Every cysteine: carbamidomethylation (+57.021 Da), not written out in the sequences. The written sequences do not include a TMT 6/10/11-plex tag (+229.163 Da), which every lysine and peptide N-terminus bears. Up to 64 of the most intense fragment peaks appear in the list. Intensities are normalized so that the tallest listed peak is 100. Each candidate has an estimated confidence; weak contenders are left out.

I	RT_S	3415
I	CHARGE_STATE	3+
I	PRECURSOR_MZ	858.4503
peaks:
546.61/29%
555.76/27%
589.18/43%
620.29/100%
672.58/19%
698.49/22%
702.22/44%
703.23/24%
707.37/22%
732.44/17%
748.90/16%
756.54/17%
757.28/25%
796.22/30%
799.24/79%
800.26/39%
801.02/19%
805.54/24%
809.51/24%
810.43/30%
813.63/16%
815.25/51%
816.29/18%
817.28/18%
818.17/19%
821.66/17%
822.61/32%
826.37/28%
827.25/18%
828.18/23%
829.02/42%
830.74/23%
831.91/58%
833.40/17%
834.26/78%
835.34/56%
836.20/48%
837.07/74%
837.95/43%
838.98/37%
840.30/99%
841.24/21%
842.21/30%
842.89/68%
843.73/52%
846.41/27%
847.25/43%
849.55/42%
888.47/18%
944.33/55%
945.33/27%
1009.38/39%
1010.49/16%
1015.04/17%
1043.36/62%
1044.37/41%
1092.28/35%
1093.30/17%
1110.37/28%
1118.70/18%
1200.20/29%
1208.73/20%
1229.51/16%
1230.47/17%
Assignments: 589.18: y4 | 702.22: y5 +I | 944.33: y7 +EL | 1043.36: y8 +V | 1229.51: y10 +SV | 732.44: y12^2 +FS | 799.24: b5 | 1009.38: b7 +PL | 1110.37: b8 +T | 1118.70: b18^2 | 1200.20: b19^2 +Y | 707.37: b11-H2O^2 | 815.25: y6 or b13^2 | 703.23: y5 isotope | 800.26: b5 isotope | 1010.49: b7 isotope | 1044.37: y8 isotope
Best hit: YGFSDPLTFSSVVELINHYR
Estimated confidence: 0.99
Modified residues: only the fixed ones | Calculated mass: 2572.3165 Da | Error: +4.9 ppm | Bonds covered: 10 of 19 | Organism: Homo sapiens

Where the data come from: The sample derives from Homo sapiens. Recorded for this sample: material: cultured cells (cell lysate); medium: RPMI with 10% FBS. The proteins underwent trypsin digestion. Acquisition details: instrument Orbitrap Fusion Lumos, fragmentation CID. The fragment scans are low resolution (about ±0.5 m/z).